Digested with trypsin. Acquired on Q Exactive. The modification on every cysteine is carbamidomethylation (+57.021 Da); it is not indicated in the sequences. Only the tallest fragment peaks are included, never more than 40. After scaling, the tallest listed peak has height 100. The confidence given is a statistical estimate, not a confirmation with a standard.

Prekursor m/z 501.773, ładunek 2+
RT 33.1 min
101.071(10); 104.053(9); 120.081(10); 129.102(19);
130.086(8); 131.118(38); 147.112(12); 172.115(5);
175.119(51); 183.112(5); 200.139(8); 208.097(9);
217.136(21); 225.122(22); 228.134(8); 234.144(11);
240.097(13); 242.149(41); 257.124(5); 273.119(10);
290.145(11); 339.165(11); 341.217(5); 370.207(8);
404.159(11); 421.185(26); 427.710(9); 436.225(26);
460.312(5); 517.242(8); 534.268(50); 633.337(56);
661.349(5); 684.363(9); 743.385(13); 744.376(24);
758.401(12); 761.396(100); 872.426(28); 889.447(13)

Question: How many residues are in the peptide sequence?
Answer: Number of residues: 8.

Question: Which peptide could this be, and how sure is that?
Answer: IQQVLMDR
How sure: 99%

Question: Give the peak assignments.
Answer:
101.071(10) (immonium Q); 104.053(9) (immonium M); 120.081(10) (?); 129.102(19) (?);
130.086(8) (?); 131.118(38) (?); 147.112(12) (?); 172.115(5) (?);
175.119(51) (y1); 183.112(5) (?); 200.139(8) (int(QV-CO)); 208.097(9) (?);
217.136(21) (?); 225.122(22) (b2-NH3); 228.134(8) (int(QV)); 234.144(11) (?);
240.097(13) (?); 242.149(41) (b2); 257.124(5) (int(QQ)); 273.119(10) (y2-NH3);
290.145(11) (y2); 339.165(11) (?); 341.217(5) (int(QVL)); 370.207(8) (b3);
404.159(11) (y3-NH3); 421.185(26) (y3); 427.710(9) (?); 436.225(26) (y7-H2O^2);
460.312(5) (?); 517.242(8) (y4-NH3); 534.268(50) (y4); 633.337(56) (y5);
661.349(5) (?); 684.363(9) (?); 743.385(13) (y6-H2O); 744.376(24) (y6-NH3);
758.401(12) (?); 761.396(100) (y6); 872.426(28) (y7-NH3); 889.447(13) (y7)